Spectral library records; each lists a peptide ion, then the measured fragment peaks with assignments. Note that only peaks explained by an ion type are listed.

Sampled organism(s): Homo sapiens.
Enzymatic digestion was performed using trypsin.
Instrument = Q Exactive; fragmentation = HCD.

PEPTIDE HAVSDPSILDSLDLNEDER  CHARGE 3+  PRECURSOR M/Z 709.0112
676.303|100 [b7-H2O]
890.386|84 [y7]
304.162|83 [y2]
775.361|73 [y6]
807.401|71 [b8]
209.104|70 [b2]
175.119|57 [y1]
694.311|57 [b7]
308.172|53 [b3]
1090.499|40 [y9]
Certainty: confident